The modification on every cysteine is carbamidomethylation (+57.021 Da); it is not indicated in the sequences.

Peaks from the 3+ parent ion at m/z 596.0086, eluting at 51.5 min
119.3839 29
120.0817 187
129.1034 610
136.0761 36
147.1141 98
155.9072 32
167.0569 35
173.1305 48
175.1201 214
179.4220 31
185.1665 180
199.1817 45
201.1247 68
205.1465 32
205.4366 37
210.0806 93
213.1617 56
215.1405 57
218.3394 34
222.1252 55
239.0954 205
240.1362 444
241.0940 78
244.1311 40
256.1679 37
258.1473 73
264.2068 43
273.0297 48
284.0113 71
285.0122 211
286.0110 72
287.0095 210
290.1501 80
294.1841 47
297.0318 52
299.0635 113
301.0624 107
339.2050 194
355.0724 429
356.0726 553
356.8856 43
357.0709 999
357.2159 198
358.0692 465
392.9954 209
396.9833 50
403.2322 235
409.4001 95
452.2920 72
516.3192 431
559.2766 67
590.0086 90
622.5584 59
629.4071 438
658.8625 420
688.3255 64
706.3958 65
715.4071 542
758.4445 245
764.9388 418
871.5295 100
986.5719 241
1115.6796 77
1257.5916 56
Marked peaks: y1 at 175.1201; y2 at 290.1501; y3 at 403.2322; y4 at 516.3192; y5 at 629.4071; y6 at 758.4445; y7 at 871.5295; y8 at 986.5719; y11++ at 658.8625; y12++ at 715.4071; y13++ at 764.9388; b2 at 258.1473; b3 at 357.2159; y12-H2O++ at 706.3958; b2-H2O at 240.1362; b3-H2O at 339.2050; b4-H2O at 452.2920; prec-H2O+++ at 590.0086
Leading candidate: EKVISDKDLELLLDR
Confidence: 99%
Elemental formula: C78H136N20O27
Precursor error: +8.7 ppm
Observed mass: 1785.004 Da

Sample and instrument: Organism(s): Homo sapiens. Proteolysis: trypsin. The experiment used HCD for fragmentation.